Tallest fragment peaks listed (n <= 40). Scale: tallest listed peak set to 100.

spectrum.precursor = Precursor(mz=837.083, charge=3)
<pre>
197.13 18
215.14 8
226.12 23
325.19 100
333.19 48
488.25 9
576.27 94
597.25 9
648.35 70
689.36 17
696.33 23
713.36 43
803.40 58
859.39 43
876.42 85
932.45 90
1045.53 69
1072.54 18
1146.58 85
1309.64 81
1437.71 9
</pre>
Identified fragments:
333.19,y2
576.27,y5
689.36,y6
803.40,y7
932.45,y8
1045.53,y9
1146.58,y10
1309.64,y11
1437.71,y12
713.36,b8
876.42,b9
1072.54,b11
597.25,b7-NH3
696.33,b8-NH3
859.39,b9-NH3
197.13,internal-PV
215.14,internal-TL
325.19,internal-PVQ
488.25,internal-YPVQ
Putative peptide: VTGNNGAVYPVQYTLENIGGEWK
Match probability: 0.75
Not ruled out: VTGNNGAVYPVQYTLENLGGEWK, 0.25
I/L variants: identical fragment masses.
Neutral mass: 2508.227 Da

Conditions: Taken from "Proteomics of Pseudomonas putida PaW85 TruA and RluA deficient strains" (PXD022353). The sample material stems from Pseudomonas putida KT2440. Conditions of this sample: strain: PaW85 (KT2440 isogenic); material: whole cells; genotype: truA deletion; medium: M9 glucose + casamino acids; time: mid-log phase. enzyme=trypsin. Note that the instrument was LTQ Orbitrap XL.